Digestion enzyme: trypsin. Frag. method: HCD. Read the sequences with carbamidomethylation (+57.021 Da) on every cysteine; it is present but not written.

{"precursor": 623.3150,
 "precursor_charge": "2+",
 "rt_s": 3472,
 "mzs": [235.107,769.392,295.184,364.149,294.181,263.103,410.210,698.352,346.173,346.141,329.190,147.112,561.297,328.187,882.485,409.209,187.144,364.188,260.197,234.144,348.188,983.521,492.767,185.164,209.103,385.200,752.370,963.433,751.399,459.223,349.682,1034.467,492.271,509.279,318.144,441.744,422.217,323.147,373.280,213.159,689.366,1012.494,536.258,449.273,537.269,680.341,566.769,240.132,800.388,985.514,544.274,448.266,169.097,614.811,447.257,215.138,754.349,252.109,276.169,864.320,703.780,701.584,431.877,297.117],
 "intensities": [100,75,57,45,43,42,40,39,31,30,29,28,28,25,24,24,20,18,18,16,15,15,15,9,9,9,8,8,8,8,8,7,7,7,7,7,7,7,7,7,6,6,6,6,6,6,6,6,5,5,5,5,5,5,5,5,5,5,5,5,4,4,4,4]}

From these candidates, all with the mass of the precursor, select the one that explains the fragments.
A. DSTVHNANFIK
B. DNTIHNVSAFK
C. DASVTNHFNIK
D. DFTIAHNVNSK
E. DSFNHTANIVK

Candidate D.

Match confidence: 0.99
Peak identities: a2 = 235.107; y7 = 769.392; b3 = 364.149; b2 = 263.103; y6 = 698.352; b3-H2O = 346.141; y1 = 147.112; y5 = 561.297; y8 = 882.485; internal-TI-CO = 187.144; y2 = 234.144; y3 = 348.188; y9 = 983.521; internal-AH = 209.103; y7^2+ = 385.200; y7-NH3 = 752.370; b4-H2O = 459.223; y6^2+ = 349.682; y9^2+ = 492.271; y8^2+ = 441.744; internal-AHNV = 422.217; internal-AHN = 323.147; b9 = 1012.494; y6-H2O = 680.341; y5-NH3 = 544.274; y4 = 447.257; internal-TI = 215.138; internal-HN = 252.109